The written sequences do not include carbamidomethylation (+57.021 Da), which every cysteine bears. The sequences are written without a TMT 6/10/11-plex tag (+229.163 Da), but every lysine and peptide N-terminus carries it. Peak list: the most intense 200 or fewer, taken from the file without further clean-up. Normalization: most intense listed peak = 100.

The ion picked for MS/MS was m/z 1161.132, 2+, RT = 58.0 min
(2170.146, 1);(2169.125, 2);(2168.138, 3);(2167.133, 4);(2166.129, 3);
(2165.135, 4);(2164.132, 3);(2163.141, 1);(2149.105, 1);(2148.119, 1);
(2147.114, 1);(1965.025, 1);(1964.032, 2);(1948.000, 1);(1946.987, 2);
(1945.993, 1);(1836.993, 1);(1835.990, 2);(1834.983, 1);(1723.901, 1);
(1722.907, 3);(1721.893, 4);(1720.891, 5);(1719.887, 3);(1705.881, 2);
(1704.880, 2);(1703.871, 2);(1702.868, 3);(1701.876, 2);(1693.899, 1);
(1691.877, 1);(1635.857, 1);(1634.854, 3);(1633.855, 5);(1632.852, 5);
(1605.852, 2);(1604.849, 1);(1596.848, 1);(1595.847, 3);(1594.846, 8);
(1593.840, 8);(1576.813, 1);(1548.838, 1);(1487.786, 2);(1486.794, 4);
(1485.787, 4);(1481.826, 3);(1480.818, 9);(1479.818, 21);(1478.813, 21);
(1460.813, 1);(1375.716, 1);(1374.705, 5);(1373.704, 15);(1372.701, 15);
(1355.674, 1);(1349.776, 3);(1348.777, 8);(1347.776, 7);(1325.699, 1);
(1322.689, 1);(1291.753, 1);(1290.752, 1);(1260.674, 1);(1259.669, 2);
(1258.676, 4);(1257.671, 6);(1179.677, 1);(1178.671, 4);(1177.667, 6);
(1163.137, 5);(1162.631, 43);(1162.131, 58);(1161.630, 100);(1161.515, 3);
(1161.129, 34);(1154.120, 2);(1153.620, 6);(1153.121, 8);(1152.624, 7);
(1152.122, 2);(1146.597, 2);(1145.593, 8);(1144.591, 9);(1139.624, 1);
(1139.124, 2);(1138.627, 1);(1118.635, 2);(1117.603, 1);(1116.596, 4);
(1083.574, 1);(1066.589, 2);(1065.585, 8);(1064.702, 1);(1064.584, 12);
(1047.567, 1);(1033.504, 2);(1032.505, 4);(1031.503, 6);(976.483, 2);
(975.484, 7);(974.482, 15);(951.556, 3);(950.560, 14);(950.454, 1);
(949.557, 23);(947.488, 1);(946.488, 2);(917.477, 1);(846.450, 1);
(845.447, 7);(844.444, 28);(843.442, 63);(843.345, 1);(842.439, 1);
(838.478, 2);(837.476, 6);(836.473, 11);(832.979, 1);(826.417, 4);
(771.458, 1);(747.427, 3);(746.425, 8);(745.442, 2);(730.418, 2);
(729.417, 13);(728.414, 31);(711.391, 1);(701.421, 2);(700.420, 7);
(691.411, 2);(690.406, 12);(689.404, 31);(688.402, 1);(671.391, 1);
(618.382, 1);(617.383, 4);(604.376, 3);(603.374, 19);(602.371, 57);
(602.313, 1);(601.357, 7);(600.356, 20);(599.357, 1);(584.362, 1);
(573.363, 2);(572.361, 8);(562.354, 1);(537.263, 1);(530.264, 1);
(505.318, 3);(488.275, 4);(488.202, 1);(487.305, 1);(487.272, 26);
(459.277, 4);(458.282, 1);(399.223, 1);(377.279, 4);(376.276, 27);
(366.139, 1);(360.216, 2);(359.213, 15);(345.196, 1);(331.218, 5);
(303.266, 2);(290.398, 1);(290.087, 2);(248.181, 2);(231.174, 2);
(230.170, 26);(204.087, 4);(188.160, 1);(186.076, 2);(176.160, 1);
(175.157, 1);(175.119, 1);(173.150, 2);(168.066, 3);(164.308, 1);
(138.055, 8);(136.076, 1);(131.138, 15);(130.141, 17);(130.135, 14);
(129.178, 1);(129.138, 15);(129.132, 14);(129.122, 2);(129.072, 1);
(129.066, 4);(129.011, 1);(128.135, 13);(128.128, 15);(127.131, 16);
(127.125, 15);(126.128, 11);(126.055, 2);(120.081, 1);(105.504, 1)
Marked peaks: 376.276 y1 +K; 505.318 y2 +E; 602.371 y3 +P; 689.404 y4 +S; 836.473 y5 +F; 949.557 y6 +L; 1064.584 y7 +D; 1177.667 y8 +I; 1290.752 y9 +L; 1347.776 y10 +G; 1478.813 y11 +M; 1593.840 y12 +D; 1834.983 y14 +LQ; 359.213 b1 +E; 487.272 b2 +Q; 600.356 b3 +L; 728.414 b4 +Q; 843.442 b5 +D; 974.482 b6 +M; 1031.503 b7 +G; 1144.591 b8 +L; 1257.671 b9 +I; 1372.701 b10 +D; 1485.787 b11 +L; 1632.852 b12 +F; 1719.887 b13 +S; 1945.993 b15 +PE; 487.305 y2-H2O; 584.362 y3-H2O; 671.391 y4-H2O; 1460.813 y11-H2O; 1576.813 y12-NH3; 711.391 b4-NH3; 826.417 b5-NH3; 1355.674 b10-NH3; 1701.876 b13-H2O; 1702.868 b13-NH3; 331.218 a1; 459.277 a2; 572.361 a3; 700.420 a4; 946.488 a6; 1116.596 a8; 1604.849 a12; 1152.122 precursor-H2O++; 1152.624 precursor-NH3++; 1161.129 precursor++; 399.223 int GLID; 120.081 imm(F); 230.170 cleaved tag; 126.128 tag reporter; 127.125 tag reporter; 127.131 tag reporter; 128.128 tag reporter; 128.135 tag reporter; 129.132 tag reporter; 129.138 tag reporter; 130.135 tag reporter; 130.141 tag reporter; 131.138 tag reporter; 231.174 cleaved tag iso1; 360.216 b1 iso1; 377.279 y1 iso1; 488.275 b2 iso1; 573.363 a3 iso1; 601.357 b3 iso1; 603.374 y3 iso1; 604.376 y3 iso2; 690.406 y4 iso1; 691.411 y4 iso2; 701.421 a4 iso1; 729.417 b4 iso1; 730.418 b4 iso2; 837.476 y5 iso1; 838.478 y5 iso2; 844.444 b5 iso1; 845.447 b5 iso2; 846.450 b5 iso3; 947.488 a6 iso1; 950.560 y6 iso1; 951.556 y6 iso2; 975.484 b6 iso1; 976.483 b6 iso2; 1032.505 b7 iso1; 1033.504 b7 iso2; 1065.585 y7 iso1; 1066.589 y7 iso2; 1117.603 a8 iso1; 1145.593 b8 iso1; 1146.597 b8 iso2; 1153.121 precursor-NH3++ iso1; 1153.620 precursor-NH3++ iso2; 1154.120 precursor-NH3++ iso3; 1178.671 y8 iso1; 1179.677 y8 iso2; 1258.676 b9 iso1; 1259.669 b9 iso2; 1260.674 b9 iso3; 1291.753 y9 iso1; 1348.777 y10 iso1; 1349.776 y10 iso2; 1373.704 b10 iso1; 1374.705 b10 iso2; 1375.716 b10 iso3; 1479.818 y11 iso1; 1480.818 y11 iso2; 1481.826 y11 iso3; 1486.794 b11 iso1; 1487.786 b11 iso2; 1594.846 y12 iso1; 1595.847 y12 iso2; 1596.848 y12 iso3; 1605.852 a12 iso1; 1633.855 b12 iso1; 1634.854 b12 iso2; 1635.857 b12 iso3; 1703.871 b13-NH3 iso1; 1704.880 b13-NH3 iso2; 1705.881 b13-NH3 iso3; 1720.891 b13 iso1; 1721.893 b13 iso2; 1722.907 b13 iso3; 1835.990 y14 iso1; 1836.993 y14 iso2; 1946.987 b15 iso1; 1948.000 b15 iso2
Possible sequences: {"EQLQDMGLIDLFSPEK": "99%"}
Theoretical neutral mass: 2320.2390 Da
Intensity explained: 75%
Cleavages seen: 15 of 15
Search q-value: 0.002
Taxon: Mus musculus

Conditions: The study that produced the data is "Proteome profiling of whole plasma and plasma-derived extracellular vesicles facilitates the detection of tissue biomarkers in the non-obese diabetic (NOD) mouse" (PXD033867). The sample derives from Mus musculus. Plasma depleted of albumin, transferrin and IgG, TMT 10-plex labelled, peptides fractionated by HiRIEF (IPG 3-10), then LC-MS/MS on Q Exactive HF. Experimental condition: strain: NOD; fraction: HiRIEF fraction 02. The protein sample was treated with trypsin for digestion. Spectra from Q Exactive HF, fragmentation method HCD.